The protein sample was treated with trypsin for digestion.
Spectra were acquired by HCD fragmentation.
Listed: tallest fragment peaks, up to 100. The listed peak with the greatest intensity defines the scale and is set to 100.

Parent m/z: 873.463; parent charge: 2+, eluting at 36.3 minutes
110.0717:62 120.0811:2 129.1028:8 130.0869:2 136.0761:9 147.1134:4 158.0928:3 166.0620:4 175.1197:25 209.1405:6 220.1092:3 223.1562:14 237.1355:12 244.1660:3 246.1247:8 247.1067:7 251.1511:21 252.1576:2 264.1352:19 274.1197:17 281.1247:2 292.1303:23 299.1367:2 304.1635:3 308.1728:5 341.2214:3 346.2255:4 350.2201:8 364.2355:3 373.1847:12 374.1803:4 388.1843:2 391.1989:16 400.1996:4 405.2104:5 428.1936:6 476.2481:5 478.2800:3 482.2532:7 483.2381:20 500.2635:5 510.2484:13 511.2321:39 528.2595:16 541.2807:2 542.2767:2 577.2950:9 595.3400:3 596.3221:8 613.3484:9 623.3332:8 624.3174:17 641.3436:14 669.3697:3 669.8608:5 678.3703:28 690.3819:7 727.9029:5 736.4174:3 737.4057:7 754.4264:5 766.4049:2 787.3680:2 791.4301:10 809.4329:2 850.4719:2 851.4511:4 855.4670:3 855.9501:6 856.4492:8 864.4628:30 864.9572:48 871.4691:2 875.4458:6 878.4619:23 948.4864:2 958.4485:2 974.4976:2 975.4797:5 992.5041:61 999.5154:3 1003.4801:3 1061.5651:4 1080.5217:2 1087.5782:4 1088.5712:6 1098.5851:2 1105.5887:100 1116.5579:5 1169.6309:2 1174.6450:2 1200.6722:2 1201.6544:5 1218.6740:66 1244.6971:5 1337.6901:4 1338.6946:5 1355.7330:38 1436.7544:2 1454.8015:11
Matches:
1. QYVHLLNSTLTATER	high, 99%
PTMs: none; Elemental formula: C76H124N22O25; Calculated monoisotopic mass: 1744.9108 Da; Bond coverage: 14 of 14; Precursor neutral mass: 1744.911 Da; Residues the ladder does not order: none
Matched peaks:
175.1197	y1
304.1635	y2
405.2104	y3
476.2481	y4
577.2950	y5
690.3819	y6
791.4301	y7
878.4619	y8
992.5041	y9
1105.5887	y10
1218.6740	y11
1355.7330	y12
678.3703	y12(2+)
1454.8015	y13
727.9029	y13(2+)
809.4329	y14(2+)
292.1303	b2
391.1989	b3
528.2595	b4
641.3436	b5
754.4264	b6
1169.6309	b10
158.0928	y1-17
388.1843	y3-17
974.4976	y9-18
975.4797	y9-17
1087.5782	y10-18
1088.5712	y10-17
1200.6722	y11-18
1201.6544	y11-17
1338.6946	y12-17
669.3697	y12-18(2+)
669.8608	y12-17(2+)
274.1197	b2-18
373.1847	b3-18
510.2484	b4-18
511.2321	b4-17
623.3332	b5-18
624.3174	b5-17
736.4174	b6-18
737.4057	b6-17
851.4511	b7-17
264.1352	a2
500.2635	a4
613.3484	a5
864.4628	precursor-18(2+)
864.9572	precursor-17(2+)
209.1405	internal VH-28
223.1562	internal HL-28
237.1355	internal VH
251.1511	internal HL
341.2214	internal LLN
350.2201	internal VHL
364.2355	internal HLL
400.1996	internal YVH
478.2800	internal HLLN
110.0717	H immonium
136.0761	Y immonium